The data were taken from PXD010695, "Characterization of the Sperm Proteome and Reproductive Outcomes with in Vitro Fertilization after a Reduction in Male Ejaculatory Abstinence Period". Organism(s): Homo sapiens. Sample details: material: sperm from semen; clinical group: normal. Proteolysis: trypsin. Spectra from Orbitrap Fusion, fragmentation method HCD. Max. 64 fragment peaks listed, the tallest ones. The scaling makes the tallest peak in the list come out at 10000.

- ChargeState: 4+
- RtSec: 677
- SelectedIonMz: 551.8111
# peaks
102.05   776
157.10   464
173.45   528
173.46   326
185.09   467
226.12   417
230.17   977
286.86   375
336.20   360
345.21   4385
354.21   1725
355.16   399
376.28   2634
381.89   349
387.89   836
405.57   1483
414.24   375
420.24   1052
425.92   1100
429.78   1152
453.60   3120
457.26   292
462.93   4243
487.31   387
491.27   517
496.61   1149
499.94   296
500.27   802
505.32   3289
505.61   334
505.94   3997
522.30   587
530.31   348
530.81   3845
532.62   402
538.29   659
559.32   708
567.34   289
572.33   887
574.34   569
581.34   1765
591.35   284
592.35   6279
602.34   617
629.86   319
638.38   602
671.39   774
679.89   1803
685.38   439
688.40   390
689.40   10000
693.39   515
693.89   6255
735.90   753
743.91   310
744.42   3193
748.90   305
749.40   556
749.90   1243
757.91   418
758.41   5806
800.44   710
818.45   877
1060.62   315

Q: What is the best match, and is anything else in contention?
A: (tmt)-RK(tmt)DSDTPQEPSEK(tmt)
Posterior probability: 99%

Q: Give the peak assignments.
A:
376.28 → y1+ +K(tmt)
505.32 → y2+ +E
592.35 → y3+ +S
689.40 → y4+ +P
345.21 → y4++
818.45 → y5+ +E
429.78 → b3++ +(tmt)-RK(tmt)D
286.86 → b3+++
1060.62 → b5+ +SD
530.81 → b5++
354.21 → b5+++
581.34 → b6++ +T
387.89 → b6+++
629.86 → b7++ +P
420.24 → b7+++
693.89 → b8++ +Q
462.93 → b8+++
758.41 → b9++ +E
505.94 → b9+++
538.29 → b10+++ +P
487.31 → y2-H2O+
574.34 → y3-H2O+
671.39 → y4-H2O+
336.20 → y4-H2O++
800.44 → y5-H2O+
522.30 → b5-NH3++
572.33 → b6-H2O++
685.38 → b8-NH3++
749.40 → b9-H2O++
749.90 → b9-NH3++
157.10 → internal-PS-CO
185.09 → internal-PS
226.12 → internal-PQ
355.16 → internal-PQE
102.05 → immonium E
230.17 → cleaved tag

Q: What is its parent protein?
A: Coiled-coil domain-containing protein 63 (CCDC63, Q8NA47), residues 9 to 21.